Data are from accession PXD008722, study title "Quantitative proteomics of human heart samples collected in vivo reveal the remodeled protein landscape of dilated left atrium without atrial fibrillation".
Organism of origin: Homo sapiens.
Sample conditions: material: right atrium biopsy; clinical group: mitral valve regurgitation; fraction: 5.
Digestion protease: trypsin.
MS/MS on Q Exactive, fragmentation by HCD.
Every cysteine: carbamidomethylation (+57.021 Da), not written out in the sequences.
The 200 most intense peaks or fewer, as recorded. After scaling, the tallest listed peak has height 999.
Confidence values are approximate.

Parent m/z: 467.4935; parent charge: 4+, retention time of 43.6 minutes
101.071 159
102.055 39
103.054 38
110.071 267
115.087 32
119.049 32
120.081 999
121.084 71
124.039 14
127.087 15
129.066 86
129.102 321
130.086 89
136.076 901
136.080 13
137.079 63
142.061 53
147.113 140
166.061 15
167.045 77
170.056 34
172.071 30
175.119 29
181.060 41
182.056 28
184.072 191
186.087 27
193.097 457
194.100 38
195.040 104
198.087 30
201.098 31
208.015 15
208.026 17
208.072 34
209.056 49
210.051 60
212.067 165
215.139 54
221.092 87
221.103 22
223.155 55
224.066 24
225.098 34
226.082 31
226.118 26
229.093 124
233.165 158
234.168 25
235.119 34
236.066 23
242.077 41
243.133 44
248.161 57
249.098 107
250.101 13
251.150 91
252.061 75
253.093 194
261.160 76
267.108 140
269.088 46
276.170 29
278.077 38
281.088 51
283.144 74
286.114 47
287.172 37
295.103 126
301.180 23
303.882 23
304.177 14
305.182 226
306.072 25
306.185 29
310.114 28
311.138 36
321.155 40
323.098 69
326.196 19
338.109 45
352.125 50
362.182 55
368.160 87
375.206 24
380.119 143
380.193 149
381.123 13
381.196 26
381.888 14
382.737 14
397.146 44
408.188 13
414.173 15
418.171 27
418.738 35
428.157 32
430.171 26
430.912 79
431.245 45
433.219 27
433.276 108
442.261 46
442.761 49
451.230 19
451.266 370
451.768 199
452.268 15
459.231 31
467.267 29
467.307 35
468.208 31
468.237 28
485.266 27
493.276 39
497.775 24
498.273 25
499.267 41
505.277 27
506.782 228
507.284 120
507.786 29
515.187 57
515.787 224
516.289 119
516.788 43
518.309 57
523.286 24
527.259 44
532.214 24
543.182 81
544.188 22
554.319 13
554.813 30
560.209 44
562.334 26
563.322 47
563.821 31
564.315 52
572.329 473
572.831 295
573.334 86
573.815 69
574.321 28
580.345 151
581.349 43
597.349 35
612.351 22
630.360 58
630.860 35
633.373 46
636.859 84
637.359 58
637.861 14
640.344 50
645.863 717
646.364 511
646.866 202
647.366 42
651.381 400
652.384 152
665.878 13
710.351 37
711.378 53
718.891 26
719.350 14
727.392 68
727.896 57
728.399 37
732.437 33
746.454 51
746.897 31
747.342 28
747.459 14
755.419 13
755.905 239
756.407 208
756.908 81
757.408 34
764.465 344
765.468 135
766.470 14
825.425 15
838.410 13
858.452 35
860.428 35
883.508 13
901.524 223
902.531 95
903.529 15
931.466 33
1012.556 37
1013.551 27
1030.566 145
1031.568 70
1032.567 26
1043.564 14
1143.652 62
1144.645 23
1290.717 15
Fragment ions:
147.113	y1 +K
248.161	y2 +T
305.182	y3 +G
433.276	y4 +K
580.345	y5 +F
651.381	y6 +A
326.196	y6++
764.465	y7 +L
382.737	y7++
901.524	y8 +H
451.266	y8++
301.180	y8+++
1030.566	y9 +E
515.787	y9++
1143.652	y10 +L
572.329	y10++
381.888	y10+++
1290.717	y11 +F
645.863	y11++
430.912	y11+++
727.392	y12++ +Y
485.266	y12+++
755.905	y13++ +G
229.093	b2 +NN
286.114	b3 +G
414.173	b5 +AG
129.102	y1-H2O
130.086	y1-NH3
287.172	y3-H2O
562.334	y5-H2O
563.322	y5-NH3
633.373	y6-H2O
746.454	y7-H2O
883.508	y8-H2O
442.261	y8-H2O++
1012.556	y9-H2O
506.782	y9-H2O++
636.859	y11-H2O++
746.897	y13-H2O++
212.067	b2-NH3
269.088	b3-NH3
397.146	b5-NH3
560.209	b6-NH3
201.098	a2
101.071	int. GA-CO
129.066	int. GA
172.071	int. NG
186.087	int. GAG
193.097	int. GY-CO
215.139	int. LE-CO
221.092	int. GY
223.155	int. HL-CO
233.165	int. FL-CO
243.133	int. LE
249.098	int. EH-H2O
251.150	int. HL
261.160	int. FL
267.108	int. EH
276.170	int. FK
283.144	int. YF-CO
311.138	int. YF
362.182	int. LEH-H2O
368.160	int. GYF
380.193	int. LEH
451.230	int. EHLA
493.276	int. LEHL
527.259	int. FLEH
102.055	immonium E
110.071	immonium H
120.081	immonium F
136.076	immonium Y
121.084	immonium F 13C
137.079	immonium Y 13C
194.100	int. GY-CO 13C
234.168	int. FL-CO 13C
250.101	int. EH-H2O 13C
306.185	y3 13C
381.196	int. LEH 13C
431.245	y11+++ 13C
442.761	y8-H2O++ 13C
451.768	y8++ 13C
452.268	y8++ 13C2
507.284	y9-H2O++ 13C
507.786	y9-H2O++ 13C2
516.289	y9++ 13C
516.788	y9++ 13C2
572.831	y10++ 13C
573.334	y10++ 13C2
581.349	y5 13C
637.359	y11-H2O++ 13C
637.861	y11-H2O++ 13C2
646.364	y11++ 13C
646.866	y11++ 13C2
647.366	y11++ 13C3
652.384	y6 13C
727.896	y12++ 13C
728.399	y12++ 13C2
747.459	y7-H2O 13C
756.407	y13++ 13C
756.908	y13++ 13C2
757.408	y13++ 13C3
765.468	y7 13C
766.470	y7 13C2
902.531	y8 13C
903.529	y8 13C2
1013.551	y9-H2O 13C
1031.568	y9 13C
1032.567	y9 13C2
ID: NNGAGYFLEHLAFKGTK - firm
Formula: C86H127N23O24
Calculated mass: 1865.9424 Da
Precursor error: +1.3 ppm
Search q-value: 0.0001
Source protein: Cytochrome b-c1 complex subunit 1, mitochondrial (UQCRC1, P31930)
Residues: 86-102
Species: Homo sapiens
Neutral mass: 1865.945 Da